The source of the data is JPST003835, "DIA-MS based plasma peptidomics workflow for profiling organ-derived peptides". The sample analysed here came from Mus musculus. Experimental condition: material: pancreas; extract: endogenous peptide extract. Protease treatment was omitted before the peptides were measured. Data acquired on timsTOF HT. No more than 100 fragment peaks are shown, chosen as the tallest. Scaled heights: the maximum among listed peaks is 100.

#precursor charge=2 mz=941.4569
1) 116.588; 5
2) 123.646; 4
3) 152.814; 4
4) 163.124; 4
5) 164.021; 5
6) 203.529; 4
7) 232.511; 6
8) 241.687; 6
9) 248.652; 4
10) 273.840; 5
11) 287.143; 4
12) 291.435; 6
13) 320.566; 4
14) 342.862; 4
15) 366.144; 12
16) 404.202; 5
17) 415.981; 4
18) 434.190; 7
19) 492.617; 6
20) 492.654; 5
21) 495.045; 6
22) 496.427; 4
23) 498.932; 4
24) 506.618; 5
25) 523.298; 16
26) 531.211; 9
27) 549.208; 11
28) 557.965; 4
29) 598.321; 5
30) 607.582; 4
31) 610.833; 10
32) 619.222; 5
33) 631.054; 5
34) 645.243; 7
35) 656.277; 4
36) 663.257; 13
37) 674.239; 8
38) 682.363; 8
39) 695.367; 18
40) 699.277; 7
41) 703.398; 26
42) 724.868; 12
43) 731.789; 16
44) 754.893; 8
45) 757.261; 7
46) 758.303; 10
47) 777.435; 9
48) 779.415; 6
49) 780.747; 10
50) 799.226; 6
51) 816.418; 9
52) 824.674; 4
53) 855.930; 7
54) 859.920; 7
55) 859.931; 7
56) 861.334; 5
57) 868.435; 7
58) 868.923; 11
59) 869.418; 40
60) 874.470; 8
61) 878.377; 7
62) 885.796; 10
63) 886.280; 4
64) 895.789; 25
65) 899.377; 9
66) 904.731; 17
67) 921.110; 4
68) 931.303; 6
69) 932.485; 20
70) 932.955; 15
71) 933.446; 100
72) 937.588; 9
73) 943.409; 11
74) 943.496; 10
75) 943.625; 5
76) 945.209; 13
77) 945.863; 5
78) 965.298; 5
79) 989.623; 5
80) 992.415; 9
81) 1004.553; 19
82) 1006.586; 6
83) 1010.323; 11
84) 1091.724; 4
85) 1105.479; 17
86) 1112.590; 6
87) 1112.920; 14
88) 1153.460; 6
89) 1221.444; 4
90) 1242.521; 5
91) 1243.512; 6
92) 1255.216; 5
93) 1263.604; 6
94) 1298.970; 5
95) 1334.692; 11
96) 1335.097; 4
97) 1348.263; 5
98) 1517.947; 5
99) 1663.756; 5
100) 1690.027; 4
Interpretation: RVVVGEHNLSQNDGTEQ
P(correct): 90%
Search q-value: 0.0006
From protein: Chymotrypsin-like elastase family member 1 (Cela1, Q91X79)
Protein positions: 80-96
Organism: Mus musculus
Residues whose order the peaks leave open: R1-E6, N8-L9, S10-Q11, G14-E16
Peaks accounted for: 434.190 = y4 | 531.211 = y5-H2O | 549.208 = y5 | 645.243 = y6-H2O | 663.257 = y6 | 724.868 = b13 2+ | 777.435 = b7 | 859.920 = b16-NH3 2+ | 861.334 = y8-NH3 | 868.435 = b16 2+ | 874.470 = b8-NH3 | 932.955 = p-NH3 2+ | 1004.553 = b9 | 1105.479 = y10 | 1242.521 = y11